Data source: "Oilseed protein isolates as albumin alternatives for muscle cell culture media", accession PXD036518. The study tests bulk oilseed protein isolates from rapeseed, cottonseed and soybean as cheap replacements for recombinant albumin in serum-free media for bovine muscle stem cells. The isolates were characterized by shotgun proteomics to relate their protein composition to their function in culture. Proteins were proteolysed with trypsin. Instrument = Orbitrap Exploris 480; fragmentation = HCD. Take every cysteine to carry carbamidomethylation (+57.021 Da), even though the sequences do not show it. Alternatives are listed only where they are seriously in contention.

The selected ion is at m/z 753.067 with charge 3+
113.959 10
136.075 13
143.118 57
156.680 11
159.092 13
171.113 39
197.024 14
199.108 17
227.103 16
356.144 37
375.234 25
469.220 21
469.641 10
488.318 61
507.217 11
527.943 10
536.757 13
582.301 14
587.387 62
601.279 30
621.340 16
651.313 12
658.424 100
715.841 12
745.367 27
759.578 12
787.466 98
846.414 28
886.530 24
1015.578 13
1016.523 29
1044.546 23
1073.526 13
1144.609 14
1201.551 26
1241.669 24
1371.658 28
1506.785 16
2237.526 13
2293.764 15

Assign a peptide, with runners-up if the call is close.
VAPAYHLYTPEEVEAVISRL (near certain, 99%)

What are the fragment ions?
658.424 (y6+), 787.466 (y7+), 587.387 (y5+), 488.318 (y4+), 143.118 (a2+), 171.113 (b2+), 356.144 (internal PEE), 1016.523 (b9+), 1371.658 (b12+), 745.367 (internal PAYHLY), 375.234 (y3+), 1241.669 (y11+), 886.530 (y8+), 469.220 (internal PAYH), 199.108 (internal TP), 227.103 (internal PE), 621.340 (y11++), 582.301 (internal PAYHL), 1144.609 (y10+), 136.075 (Y immonium), 1015.578 (y9+)

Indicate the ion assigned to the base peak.
The signal at m/z 658.424 corresponds to y6+, namely the last 6 residues (AVISRL), charge 1+.

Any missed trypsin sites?
Missed cleavage count: 1; located after R19.

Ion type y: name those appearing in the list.
y3, y4, y5, y6, y7, y8, y9, y10 and y11.

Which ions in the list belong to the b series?
b2, b9 and b12.